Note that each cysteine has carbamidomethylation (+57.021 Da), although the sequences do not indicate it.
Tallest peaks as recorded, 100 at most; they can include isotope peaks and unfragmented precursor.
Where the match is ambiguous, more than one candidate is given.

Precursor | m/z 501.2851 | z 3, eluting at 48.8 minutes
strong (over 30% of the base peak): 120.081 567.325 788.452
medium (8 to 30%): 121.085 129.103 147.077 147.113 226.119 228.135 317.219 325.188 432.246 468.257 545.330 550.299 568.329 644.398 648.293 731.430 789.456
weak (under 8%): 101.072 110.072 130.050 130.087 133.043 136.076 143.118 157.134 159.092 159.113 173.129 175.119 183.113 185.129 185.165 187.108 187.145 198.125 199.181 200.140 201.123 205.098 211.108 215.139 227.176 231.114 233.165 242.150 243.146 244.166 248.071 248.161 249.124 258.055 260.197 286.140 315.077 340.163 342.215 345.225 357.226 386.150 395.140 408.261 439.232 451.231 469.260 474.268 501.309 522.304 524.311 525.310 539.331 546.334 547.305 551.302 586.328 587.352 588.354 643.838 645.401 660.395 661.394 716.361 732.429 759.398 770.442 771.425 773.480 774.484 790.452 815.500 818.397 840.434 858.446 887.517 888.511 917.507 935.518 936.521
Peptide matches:
  KNPQVFGSVLDGLK - 99%
Mods: none
Molecular formula: C68H112N18O20
Monoisotopic mass: 1500.8300 Da
Precursor mass error: +2.3 ppm
Intensity explained: 70%
Cleavages seen: 11 of 13
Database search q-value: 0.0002
Peak identities: immonium Q at 101.072, immonium F at 120.081, immonium F isotope at 121.085, y1-H2O at 129.103, y1-NH3 at 130.087, y1 at 147.113, y3++ at 159.113, int SV at 187.108, int QV-CO at 200.140, int FG at 205.098, b2-NH3 at 226.119, int QV at 228.135, b2 at 243.146, y2 at 260.197, int LDG at 286.140, y3 at 317.219, int PQV at 325.188, int NPQ at 340.163, y4 at 432.246, int NPQV at 439.232, b4-NH3 at 451.231, b4 at 468.257, b4 isotope at 469.260, a5 at 539.331, y5 at 545.330, y5 isotope at 546.334, b5-NH3 at 550.299, b5-NH3 isotope at 551.302, b5 at 567.325, b5 isotope at 568.329, y6 at 644.398, y6 isotope at 645.401, y7 at 731.430, y7 isotope at 732.429, y8-H2O at 770.442, y8 at 788.452, y8 isotope at 789.456, y8 2nd isotope at 790.452, b8-H2O at 840.434, b8 at 858.446, y9-H2O at 917.507, y9 at 935.518, y9 isotope at 936.521

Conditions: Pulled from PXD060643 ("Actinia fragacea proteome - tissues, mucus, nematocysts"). Sample from Actinia fragacea. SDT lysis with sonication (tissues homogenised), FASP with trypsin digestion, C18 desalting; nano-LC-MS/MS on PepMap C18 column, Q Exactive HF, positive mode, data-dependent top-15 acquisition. Digested with trypsin. The instrument was Q Exactive HF, and the fragmentation method was HCD.